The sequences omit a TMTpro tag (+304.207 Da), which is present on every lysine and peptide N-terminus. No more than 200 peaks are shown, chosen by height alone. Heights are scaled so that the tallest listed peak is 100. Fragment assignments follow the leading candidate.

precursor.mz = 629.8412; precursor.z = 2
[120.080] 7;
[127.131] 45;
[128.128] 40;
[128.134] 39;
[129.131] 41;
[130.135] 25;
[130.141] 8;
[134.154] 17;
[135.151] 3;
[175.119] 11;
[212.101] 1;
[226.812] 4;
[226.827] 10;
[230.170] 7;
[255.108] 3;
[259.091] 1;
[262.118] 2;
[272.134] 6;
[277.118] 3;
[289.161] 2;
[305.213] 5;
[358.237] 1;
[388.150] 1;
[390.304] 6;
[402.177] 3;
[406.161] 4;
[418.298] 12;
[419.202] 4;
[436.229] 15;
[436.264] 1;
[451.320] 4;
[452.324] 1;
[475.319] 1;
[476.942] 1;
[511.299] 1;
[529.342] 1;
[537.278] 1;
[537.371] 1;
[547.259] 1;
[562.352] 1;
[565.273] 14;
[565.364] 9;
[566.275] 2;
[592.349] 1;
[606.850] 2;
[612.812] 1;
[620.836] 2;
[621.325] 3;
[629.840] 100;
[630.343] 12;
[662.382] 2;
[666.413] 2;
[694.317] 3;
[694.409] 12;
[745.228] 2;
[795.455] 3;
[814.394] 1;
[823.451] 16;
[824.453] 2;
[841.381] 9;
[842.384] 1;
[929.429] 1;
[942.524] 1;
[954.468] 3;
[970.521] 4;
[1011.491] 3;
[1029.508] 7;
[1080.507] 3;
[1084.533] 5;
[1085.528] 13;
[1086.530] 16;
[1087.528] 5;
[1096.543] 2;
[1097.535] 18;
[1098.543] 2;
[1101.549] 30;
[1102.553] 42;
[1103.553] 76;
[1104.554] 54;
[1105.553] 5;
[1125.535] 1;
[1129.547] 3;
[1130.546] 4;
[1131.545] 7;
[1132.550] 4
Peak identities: y1 = 175.119, y2 = 289.161, y3 = 436.229, y4 = 565.273, y5 = 694.317, y6 = 841.381, b1 = 418.298, b2 = 565.364, b3 = 694.409, b4 = 823.451, b5 = 970.521, y2-NH3 = 272.134, y3-NH3 = 419.202, y4-H2O = 547.259, a1 = 390.304, a2 = 537.371, a3 = 666.413, a4 = 795.455, a5 = 942.524, parent-H2O++ = 620.836, parent-NH3++ = 621.325, parent++ = 629.840, internal-FEE-H2O = 388.150, internal-FEE = 406.161, imm(F) = 120.080, cleaved tag = 305.213, reporter ion = 127.131, reporter ion = 128.128, reporter ion = 128.134, reporter ion = 129.131, reporter ion = 130.135, reporter ion = 130.141, reporter ion = 134.154, reporter ion = 135.151, y4 M+1 = 566.275, parent++ M+1 = 630.343, b4 M+1 = 824.453, y6 M+1 = 842.384
Call: LFEEFNR
How sure: confident, 99%
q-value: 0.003; Order taken from the database: none

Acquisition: The enzyme used for digestion was trypsin. Note that the instrument was Orbitrap Fusion Lumos.